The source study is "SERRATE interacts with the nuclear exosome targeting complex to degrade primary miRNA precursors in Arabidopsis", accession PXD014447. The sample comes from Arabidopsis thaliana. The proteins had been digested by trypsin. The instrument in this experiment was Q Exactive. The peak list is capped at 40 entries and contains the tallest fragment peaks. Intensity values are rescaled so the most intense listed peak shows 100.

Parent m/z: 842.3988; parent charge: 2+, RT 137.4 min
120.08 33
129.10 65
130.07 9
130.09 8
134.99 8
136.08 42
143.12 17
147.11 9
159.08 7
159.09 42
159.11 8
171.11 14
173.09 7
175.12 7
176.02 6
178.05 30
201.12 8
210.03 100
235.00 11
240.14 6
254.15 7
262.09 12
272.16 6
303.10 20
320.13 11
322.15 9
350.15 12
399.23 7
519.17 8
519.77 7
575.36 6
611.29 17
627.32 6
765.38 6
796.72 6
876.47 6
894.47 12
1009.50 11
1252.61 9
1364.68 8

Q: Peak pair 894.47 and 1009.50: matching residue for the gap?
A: The difference is 115.03, which corresponds to aspartate (D), residue mass 115.03.

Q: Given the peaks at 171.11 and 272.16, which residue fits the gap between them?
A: Taking the difference yields 101.05, in agreement with threonine (T), residue mass 101.05.

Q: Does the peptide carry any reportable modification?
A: Yes. To be listed: carbamidomethylation on C4.

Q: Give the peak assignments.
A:
mz,ion
320.13,y2
611.29,y4
894.47,y7
1009.50,y8
1252.61,y10
171.11,b2
272.16,b3
1364.68,b12
876.47,y7-H2O
254.15,b3-H2O
143.12,a2
399.23,int. DGLI
519.17,int. C[+57.0215]GWD
136.08,Y immonium
159.09,W immonium

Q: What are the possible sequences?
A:
1. VATC[+57.0215]GWDGLIKYWD: 0.99

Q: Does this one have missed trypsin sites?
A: Missed after K11; count 1.